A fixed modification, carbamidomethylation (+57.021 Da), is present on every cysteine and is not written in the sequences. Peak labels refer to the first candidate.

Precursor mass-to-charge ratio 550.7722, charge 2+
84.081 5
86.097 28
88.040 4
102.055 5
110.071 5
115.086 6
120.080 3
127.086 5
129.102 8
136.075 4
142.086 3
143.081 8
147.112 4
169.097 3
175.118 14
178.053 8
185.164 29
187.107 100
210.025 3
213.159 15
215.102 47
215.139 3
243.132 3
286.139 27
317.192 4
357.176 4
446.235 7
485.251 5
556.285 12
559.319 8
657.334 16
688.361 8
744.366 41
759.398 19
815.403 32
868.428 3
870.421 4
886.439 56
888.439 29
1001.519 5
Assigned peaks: y1 175.118 | y3 485.251 | y4 556.285 | y5 657.334 | y6 744.366 | y7 815.403 | y8 886.439 | b2 215.102 | b3 286.139 | b4 357.176 | y8-18 868.428 | a1 88.040 | a2 187.107 | int AA-28 115.086 | int AA 143.081 | immonium F 120.080 | immonium Y 136.075
Top candidate: DVAASTAFYR, 0.99
Molecular formula: C49H73N13O16; Calculated mass: 1099.5298 Da; Precursor error: +0.0 ppm; Matched intensity: 64%; Bond coverage: 7 of 9; Protein match: Glyoxalase/bleomycin resistance protein/dioxygenase (RAM_34285, A0A9R0UC27); Observed mass: 1099.530 Da
Apparently also in the isolation window: VLEAEIEAAR/2 at m/z 550.80, with b2 213.159 | y3 317.192 | y4 446.235 | y5 559.319 | y6 688.361 | y7 759.398 | y8 888.439 | y9 1001.519

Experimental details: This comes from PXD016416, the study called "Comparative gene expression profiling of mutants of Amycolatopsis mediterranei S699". The sample material stems from Amycolatopsis mediterranei S699. Conditions of this sample: material: cells. Enzyme: trypsin. Instrument used: Q Exactive.